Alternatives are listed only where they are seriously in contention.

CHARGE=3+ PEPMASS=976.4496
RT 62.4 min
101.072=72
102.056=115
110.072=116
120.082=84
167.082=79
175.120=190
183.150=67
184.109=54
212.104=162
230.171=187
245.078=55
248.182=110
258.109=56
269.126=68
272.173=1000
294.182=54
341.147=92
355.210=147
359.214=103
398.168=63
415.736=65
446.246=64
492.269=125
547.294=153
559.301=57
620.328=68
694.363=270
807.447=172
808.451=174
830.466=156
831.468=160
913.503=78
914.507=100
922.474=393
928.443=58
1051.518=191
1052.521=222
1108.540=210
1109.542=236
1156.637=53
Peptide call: (tmt)-ESTFLDEGPNEQEIT(ph)PLQHT(ph)PR (confident, 99%)
Elemental formula: C117[13C]4H190N31[15N]O48P2; Calculated mass: 2926.2990 Da; Error: +9.5 ppm; Bonds covered: 11 of 21; Protein match: Microtubule-associated protein 1A (Map1a, Q9QYR6); Observed mass: 2926.327 Da
Annotated peaks:
imm. Q	101.072
imm. E	102.056
imm. H	110.072
imm. F	120.082
y1	175.120
int. PN-CO	184.109
int. PN	212.104
intact tag	230.171
int. DE	245.078
int. EQ	258.109
int. GPN	269.126
y2	272.173
int. PNE	341.147
y3-H3PO4	355.210
b1	359.214
int. EGPN	398.168
y7-H3PO4 2+	415.736
b2	446.246
y4-H3PO4	492.269
b3	547.294
y5-H3PO4	620.328
b4	694.363
b5	807.447
b5 isotope	808.451
y7-H3PO4	830.466
y7-H3PO4 isotope	831.468
b6	922.474
y7	928.443
b7	1051.518
b7 isotope	1052.521
b8	1108.540
b8 isotope	1109.542

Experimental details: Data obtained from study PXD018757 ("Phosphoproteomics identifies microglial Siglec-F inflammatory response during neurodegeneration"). The sample derives from Mus musculus. Recorded for this sample: method: TMT labelled, phosphopeptide enrichment, LC-MS/MS. The protein sample was treated with trypsin for digestion. For these spectra the fragmentation method was HCD.